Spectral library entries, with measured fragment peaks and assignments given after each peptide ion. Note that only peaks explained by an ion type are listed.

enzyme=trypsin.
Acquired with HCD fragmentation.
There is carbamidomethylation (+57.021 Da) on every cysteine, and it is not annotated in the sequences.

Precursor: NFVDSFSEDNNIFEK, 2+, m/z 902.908
234.124 100 a2
258.145 7 y2-H2O
262.120 56 b2
361.188 19 b3
423.227 16 y3
536.310 8 y4
764.389 14 y6
879.424 21 y7
1095.506 25 y9
1242.571 11 y10
1329.607 24 y11
1444.618 40 y12
1543.684 21 y13
Confidence in the match: high

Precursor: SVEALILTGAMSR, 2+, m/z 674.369
159.077 6 internal-TG
159.113 67 a2
173.092 7 internal-EA-CO
175.120 13 y1
187.108 51 b2
197.128 7 internal-LT-H2O
199.181 9 internal-LI-CO
201.087 13 internal-EA
201.124 14 internal-VE-CO
215.140 52 internal-LT
227.177 8 internal-LI
229.118 8 internal-VE
298.139 6 b3-H2O
314.172 10 internal-EAL
316.150 41 b3
369.176 14 b4-H2O
387.188 48 b4
464.232 8 y4
472.276 9 y9-H2O++
482.264 18 b5-H2O
500.273 16 b5
521.249 39 y5
613.354 6 b6
622.300 62 y6
735.384 100 y7
830.452 5 y8-H2O
848.469 86 y8
961.553 28 y9
1032.587 29 y10
1161.637 26 y11
Confidence in the match: high

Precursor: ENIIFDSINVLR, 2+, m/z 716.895
175.119 16 y1
201.124 7 internal-SI
226.083 31 b2-H2O
228.135 7 internal-NI
244.093 74 b2
288.203 4 y2
339.167 15 b3-H2O
357.178 28 b3
470.261 5 b4
600.303 4 b5-NH3
701.430 32 y6
816.462 30 y7
963.526 100 y8
1076.614 64 y9
Confidence in the match: high

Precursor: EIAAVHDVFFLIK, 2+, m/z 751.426
215.140 100 a2
225.124 14 b2-H2O
243.136 28 b2
256.165 13 internal-IAA
260.198 31 y2
296.161 37 b3-H2O
314.172 41 b3
373.282 11 y3
385.208 38 b4
509.793 42 y8++
520.350 16 y4
594.847 11 y10++
630.363 28 y11++
667.421 16 y5
736.364 13 b7
817.425 16 b8-H2O
835.429 17 b8
881.519 34 y7
964.481 24 b9-H2O
982.503 32 b9
1018.574 61 y8
1111.554 14 b10-H2O
1112.566 14 b10-H2O isotope
1117.645 29 y9
1129.572 49 b10
1188.674 20 y10
1242.659 27 b11
1259.706 31 y11
Confidence in the match: high

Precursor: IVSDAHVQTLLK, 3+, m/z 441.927
147.113 74 y1
175.072 4 internal-SD-CO
181.110 4 internal-AH-CO
185.165 100 a2
187.108 5 internal-VS
187.144 6 y3++
197.128 7 internal-TL-H2O
200.140 6 internal-VQ-CO
203.067 8 internal-SD
209.104 8 internal-AH
213.161 14 b2
215.140 6 internal-TL
228.135 14 internal-VQ
242.188 4 y2-H2O
260.198 28 y2
308.171 4 internal-AHV
311.173 4 internal-VQT-H2O
329.183 3 internal-VQT
373.284 6 y3
411.163 17 internal-SDAH
419.763 30 y7++
455.280 24 y8++
467.249 4 b9-H2O++
474.326 7 y4
512.795 10 y9++
547.307 5 y10-H2O++
547.805 6 y10-NH3++
556.309 57 y10++
585.359 13 y5-NH3
596.836 6 y11-H2O++
602.394 17 y5
605.849 17 y11++
701.457 34 y6
838.516 10 y7
909.560 5 y8
933.480 5 b9-H2O
951.486 6 b9
1024.569 6 y9
1111.625 5 y10
Confidence in the match: high

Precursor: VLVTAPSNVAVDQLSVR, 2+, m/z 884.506
169.098 4 internal-AP
175.120 4 y1
183.114 3 internal-VT-H2O
185.092 2 internal-PS
185.165 20 a2
201.124 6 internal-VT
213.160 34 b2
254.150 12 internal-VTA-H2O
272.161 11 internal-VTA
296.199 6 internal-LVT-H2O
299.136 4 internal-PSN
312.229 6 b3
314.209 4 internal-LVT
361.220 3 y3
385.246 11 internal-LVTA
395.270 7 b4-H2O
398.206 5 internal-PSNV
413.281 3 b4
466.307 6 b5-H2O
484.312 4 b5
602.363 13 y5
642.850 11 y12++
678.371 2 y13++
678.870 3 y13++ isotope
717.396 8 y6
816.460 9 y7
887.500 21 y8
986.573 6 y9
1100.616 4 y10
1187.637 8 y11
1266.682 5 y12-H2O
1284.692 100 y12
1355.738 12 y13
1456.781 19 y14
1555.838 4 y15
Confidence in the match: high